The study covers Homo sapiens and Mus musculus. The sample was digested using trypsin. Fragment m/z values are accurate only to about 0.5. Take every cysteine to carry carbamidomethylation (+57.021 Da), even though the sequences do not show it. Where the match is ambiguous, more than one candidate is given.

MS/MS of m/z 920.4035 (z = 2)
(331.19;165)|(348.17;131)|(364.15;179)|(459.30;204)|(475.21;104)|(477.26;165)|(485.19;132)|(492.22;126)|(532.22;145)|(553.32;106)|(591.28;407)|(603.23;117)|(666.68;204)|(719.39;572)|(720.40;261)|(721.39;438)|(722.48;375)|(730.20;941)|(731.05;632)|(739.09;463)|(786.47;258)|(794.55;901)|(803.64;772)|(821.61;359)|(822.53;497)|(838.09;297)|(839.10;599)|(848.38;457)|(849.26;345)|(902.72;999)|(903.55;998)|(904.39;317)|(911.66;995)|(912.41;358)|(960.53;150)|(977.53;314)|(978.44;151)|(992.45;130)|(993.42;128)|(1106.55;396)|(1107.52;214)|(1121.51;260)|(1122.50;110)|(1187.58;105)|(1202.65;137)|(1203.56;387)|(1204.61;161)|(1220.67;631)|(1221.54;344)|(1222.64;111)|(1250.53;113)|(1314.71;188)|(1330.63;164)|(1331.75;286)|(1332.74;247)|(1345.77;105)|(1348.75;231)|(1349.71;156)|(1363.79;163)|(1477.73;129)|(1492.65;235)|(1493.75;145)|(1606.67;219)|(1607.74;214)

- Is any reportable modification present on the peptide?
  No modification to report.

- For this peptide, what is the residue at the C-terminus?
  It is lysine (K).

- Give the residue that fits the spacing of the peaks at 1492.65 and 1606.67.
  The gap comes to 114.02. The residue that fits is asparagine (N), residue mass 114.04.

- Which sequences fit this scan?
  - YAEQQNEEEKNENSK (almost certain)

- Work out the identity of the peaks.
  348.17,y3+
477.26,y4+
591.28,y5+
719.39,y6+
848.38,y7+
977.53,y8+
1106.55,y9+
1220.67,y10+
1348.75,y11+
739.09,y12++
803.64,y13++
839.10,y14++
364.15,b3+
492.22,b4+
992.45,b8+
1121.51,b9+
1492.65,b12+
1606.67,b13+
331.19,y3-NH3+
459.30,y4-H2O+
960.53,y8-NH3+
1202.65,y10-H2O+
1330.63,y11-H2O+
475.21,b4-NH3+
603.23,b5-NH3+
911.66,p-H2O++
720.40,y6+ isotope
978.44,y8+ isotope
1107.52,y9+ isotope
1122.50,b9+ isotope
1221.54,y10+ isotope
1349.71,y11+ isotope
1493.75,b12+ isotope
1607.74,b13+ isotope